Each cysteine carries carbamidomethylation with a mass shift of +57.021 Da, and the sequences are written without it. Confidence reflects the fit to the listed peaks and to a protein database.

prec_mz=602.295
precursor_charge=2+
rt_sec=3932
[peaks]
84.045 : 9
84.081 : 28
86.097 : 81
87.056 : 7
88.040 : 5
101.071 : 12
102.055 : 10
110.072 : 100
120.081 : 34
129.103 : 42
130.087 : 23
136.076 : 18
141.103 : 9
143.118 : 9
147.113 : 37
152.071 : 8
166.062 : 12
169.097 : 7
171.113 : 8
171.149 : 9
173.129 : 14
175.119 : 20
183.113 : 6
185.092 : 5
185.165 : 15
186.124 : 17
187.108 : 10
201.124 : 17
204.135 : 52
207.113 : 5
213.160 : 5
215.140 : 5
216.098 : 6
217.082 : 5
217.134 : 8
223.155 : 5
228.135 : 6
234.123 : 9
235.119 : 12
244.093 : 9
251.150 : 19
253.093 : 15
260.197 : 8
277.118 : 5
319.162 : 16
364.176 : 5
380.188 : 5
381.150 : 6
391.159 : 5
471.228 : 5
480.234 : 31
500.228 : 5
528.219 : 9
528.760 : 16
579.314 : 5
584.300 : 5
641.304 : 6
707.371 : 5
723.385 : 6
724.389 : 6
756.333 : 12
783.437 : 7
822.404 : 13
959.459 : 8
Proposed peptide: FPHDQFIDGK
Reliability: 99%
Modifications: none
Formula: C56H78N14O16
Calculated mass: 1202.5720 Da
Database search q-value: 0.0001
From protein: 10-formyltetrahydrofolate dehydrogenase (alh-3, G5ECV9)
Position in protein: 426-435
Protein's organism: Caenorhabditis elegans
Neutral mass: 1202.575 Da
Stretches of unproven order: F6-I7
Labelled peaks: 110.072: imm H; 86.097: imm L/I; 204.135: y2; 129.103: y1-18; 147.113: y1; 120.081: imm F; 480.234: y8(2+); 84.081: imm K-17; 130.087: y1-17; 186.124: y2-18; 528.760: y9(2+); 319.162: y3; 253.093: internal HD; 822.404: y7; 235.119: internal PH; 101.071: imm Q; 187.108: y2-17; 244.093: internal DQ; 84.045: imm Q-17; 528.219: internal HDQF; 959.459: y8; 217.134: a2; 216.098: internal DQ-28; 381.150: internal HDQ; 579.314: y5; 471.228: y8-18(2+); 364.176: b3-18; 391.159: internal DQF; 707.371: y6; 88.040: imm D

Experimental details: The study covers Caenorhabditis elegans and Homo sapiens. The digest was prepared with trypsin. Fragment spectra were generated by HCD and measured on Q Exactive HF.